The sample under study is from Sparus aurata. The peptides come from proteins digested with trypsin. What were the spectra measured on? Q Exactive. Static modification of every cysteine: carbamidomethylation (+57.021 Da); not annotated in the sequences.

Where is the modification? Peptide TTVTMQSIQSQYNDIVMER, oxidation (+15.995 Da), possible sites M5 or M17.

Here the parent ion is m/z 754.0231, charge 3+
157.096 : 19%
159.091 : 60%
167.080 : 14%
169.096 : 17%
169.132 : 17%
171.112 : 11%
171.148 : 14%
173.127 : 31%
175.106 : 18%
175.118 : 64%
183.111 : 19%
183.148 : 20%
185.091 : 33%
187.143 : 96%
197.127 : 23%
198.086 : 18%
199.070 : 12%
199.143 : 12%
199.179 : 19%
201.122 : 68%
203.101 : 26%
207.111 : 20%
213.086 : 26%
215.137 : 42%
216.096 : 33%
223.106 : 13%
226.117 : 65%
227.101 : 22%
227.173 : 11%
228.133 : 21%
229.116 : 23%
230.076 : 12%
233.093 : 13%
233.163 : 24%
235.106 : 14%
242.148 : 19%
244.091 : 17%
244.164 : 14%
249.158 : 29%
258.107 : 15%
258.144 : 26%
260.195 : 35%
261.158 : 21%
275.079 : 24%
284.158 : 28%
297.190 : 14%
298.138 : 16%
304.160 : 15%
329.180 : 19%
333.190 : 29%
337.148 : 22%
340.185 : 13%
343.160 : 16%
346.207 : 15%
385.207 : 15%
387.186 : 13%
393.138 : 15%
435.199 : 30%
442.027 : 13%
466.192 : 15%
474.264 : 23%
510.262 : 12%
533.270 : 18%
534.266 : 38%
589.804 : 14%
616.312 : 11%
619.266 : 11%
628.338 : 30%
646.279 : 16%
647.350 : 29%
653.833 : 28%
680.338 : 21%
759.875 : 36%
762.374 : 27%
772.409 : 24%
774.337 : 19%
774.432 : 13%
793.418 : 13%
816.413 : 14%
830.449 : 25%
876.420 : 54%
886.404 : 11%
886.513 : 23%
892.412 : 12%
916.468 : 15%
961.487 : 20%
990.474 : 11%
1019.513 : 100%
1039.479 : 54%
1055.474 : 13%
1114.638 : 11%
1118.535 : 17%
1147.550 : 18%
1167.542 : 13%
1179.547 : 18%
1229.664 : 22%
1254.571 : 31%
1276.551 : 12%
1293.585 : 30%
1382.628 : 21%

Site: M5. Peptide: TTVTM(ox)QSIQSQYNDIVMER. What is seen for y7+ at 876.420, y8+ at 1039.479 and y10+ at 1254.571 fits M5 and does not fit M17.

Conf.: 99%
Assigned peaks:
175.106: a2+
175.118: y1+
185.091: b2-H2O+
203.101: b2+
284.158: b3-H2O+
304.160: y2+
329.180: int QSI
343.160: int NDI
385.207: b4-H2O+
393.138: int YND
435.199: y3+
534.266: y4+
647.350: y5+
762.374: y6+
876.420: y7+
1039.479: y8+
1167.542: y9+
1254.571: y10+
1382.628: y11+